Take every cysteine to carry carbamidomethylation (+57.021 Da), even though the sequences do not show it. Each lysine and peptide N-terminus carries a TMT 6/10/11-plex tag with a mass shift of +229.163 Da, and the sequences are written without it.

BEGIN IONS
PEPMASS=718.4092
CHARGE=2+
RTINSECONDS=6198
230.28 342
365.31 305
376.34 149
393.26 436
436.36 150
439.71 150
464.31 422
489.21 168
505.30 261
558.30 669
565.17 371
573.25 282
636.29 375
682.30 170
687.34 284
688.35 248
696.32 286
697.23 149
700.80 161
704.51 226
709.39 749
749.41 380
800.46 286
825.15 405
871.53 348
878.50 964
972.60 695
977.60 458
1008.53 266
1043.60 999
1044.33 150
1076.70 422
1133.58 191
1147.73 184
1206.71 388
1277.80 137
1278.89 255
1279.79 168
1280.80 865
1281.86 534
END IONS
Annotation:
y6	558.30
y7 +E	687.34
y8 +L	800.46
y9 +A	871.53
y10 +T	972.60
y11 +A	1043.60
b1 +Y	393.26
b2 +A	464.31
b4 +TA	636.29
b5 +L	749.41
b6 +E	878.50
b7 +V	977.60
b8 +V	1076.70
b9 +A	1147.73
a1	365.31
a2 or y9++	436.36
p-H2O++	709.39
Proposed peptide: YATALEVVAGGR (near certain, 99%)
Modifications: only the fixed ones
Elemental formula: C61[13C]4H107N16[15N]O19
Calculated monoisotopic mass: 1434.8034 Da
Protein match: Structural maintenance of chromosomes protein (PAPYR_5151, A0ABQ8UIM5)
Neutral mass: 1434.804 Da
Order not shown by the fragments: G10-R12

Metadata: Species of origin: Paratrimastix pyriformis. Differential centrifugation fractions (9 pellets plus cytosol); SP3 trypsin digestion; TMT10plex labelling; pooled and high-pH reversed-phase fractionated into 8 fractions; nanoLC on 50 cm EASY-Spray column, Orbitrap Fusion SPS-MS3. Conditions of this sample: material: cells; tmt channels: differential centrifugation subcellular fractions (LOPIT). For digestion, trypsin was used. Measured on Orbitrap Fusion (CID). Fragment tolerance: 0.5 m/z.